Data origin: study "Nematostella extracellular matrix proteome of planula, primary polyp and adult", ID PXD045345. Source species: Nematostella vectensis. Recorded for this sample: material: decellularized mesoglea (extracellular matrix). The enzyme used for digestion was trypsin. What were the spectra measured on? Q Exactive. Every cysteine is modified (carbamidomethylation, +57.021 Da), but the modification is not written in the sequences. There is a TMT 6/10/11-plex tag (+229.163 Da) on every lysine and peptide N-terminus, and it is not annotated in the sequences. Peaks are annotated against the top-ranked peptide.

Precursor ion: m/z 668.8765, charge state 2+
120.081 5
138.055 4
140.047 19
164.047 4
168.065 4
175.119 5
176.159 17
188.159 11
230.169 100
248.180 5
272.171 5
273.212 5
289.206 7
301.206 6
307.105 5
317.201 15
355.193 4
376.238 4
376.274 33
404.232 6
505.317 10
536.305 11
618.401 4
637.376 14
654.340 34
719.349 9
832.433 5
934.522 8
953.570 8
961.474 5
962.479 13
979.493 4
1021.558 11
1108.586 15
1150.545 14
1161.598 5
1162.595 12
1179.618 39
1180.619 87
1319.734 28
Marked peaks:
376.274 y1
505.317 y2
618.401 y3
317.201 b1
404.232 b2
719.349 b6
832.433 b7
961.474 b8
289.206 a1
376.238 a2
230.169 tag ion
Plausible peptides: {"SSGGSNLEK": "99%"}
Formula: C50[13C]8H99N13[15N]2O20 | Mass error: -1.2 ppm | Bonds covered: 5 of 8 | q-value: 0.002 | From protein: VWFA domain-containing protein (NEMVEDRAFT_v1g207953, A7S7E3) | Protein positions: 3210-3218 | Specificity: one end was not made by the enzyme | Stretches of unproven order: G3-N6